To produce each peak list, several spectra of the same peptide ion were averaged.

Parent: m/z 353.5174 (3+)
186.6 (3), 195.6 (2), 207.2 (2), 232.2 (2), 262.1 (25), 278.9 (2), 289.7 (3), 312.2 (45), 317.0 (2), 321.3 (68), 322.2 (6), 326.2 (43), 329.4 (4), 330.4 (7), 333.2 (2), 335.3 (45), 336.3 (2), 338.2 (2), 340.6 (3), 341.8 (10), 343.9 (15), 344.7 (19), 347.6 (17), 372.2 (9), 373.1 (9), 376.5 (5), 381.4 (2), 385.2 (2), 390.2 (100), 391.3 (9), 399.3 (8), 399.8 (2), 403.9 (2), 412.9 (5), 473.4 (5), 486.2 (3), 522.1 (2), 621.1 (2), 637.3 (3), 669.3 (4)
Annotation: y2 +SR = 262.1; y3 +Q = 390.2; y3++ = 195.6; y7++ = 412.9; b6 = 669.3; b6++ = 335.3; b7++ +Q = 399.3; b6-H2O++ = 326.2; a2 = 207.2; b3 or y3-H2O = 372.2; precursor-H2O+++ = 347.6; y3 isotope = 391.3
ID: SFHSPLQSR (very strong)
Backbone bonds with an ion: 3 of 8
From protein: INO80 complex subunit 3 (iec3, O94704)
Location: 124-132
Species: Schizosaccharomyces pombe
Order taken from the database: S1-F2, H3-L6, S8-R9

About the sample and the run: Sampled organism(s): Schizosaccharomyces pombe. Fragmented by CID. Expect fragment mass errors of up to 0.5 m/z.